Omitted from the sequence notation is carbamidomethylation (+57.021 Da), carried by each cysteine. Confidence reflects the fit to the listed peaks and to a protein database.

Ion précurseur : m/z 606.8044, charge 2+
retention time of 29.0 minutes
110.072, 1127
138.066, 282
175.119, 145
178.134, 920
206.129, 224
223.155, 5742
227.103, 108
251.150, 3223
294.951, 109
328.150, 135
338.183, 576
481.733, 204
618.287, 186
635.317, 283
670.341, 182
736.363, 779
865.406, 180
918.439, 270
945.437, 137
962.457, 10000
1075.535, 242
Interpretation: HIPETPAEYR
Estimated confidence: 99%
PTMs: none; Molecular formula: C54H81N15O17; Theoretical neutral mass: 1211.5935 Da; Error: +0.6 ppm; Share of listed intensity explained: 92%; Cleavages seen: 7 of 9; From protein: Putative nuclease HARBI1 (HARBI1, Q96MB7); Position in protein: 239-248; Species: Homo sapiens; Neutral mass: 1211.594 Da; Order not fixed by the main ion series: P6-E8
Matched peaks:
m/z 110.07: immonium H
m/z 175.12: y1+
m/z 223.16: a2+
m/z 227.10: int PE
m/z 251.15: b2+
m/z 328.15: int PET
m/z 338.18: y2+
m/z 481.73: y8++
m/z 618.29: y5-NH3+
m/z 635.32: y5+
m/z 736.36: y6+
m/z 865.41: y7+
m/z 945.44: y8-NH3+
m/z 962.46: y8+
m/z 1075.54: y9+

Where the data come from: Source species: Homo sapiens. The fragmentation method was HCD.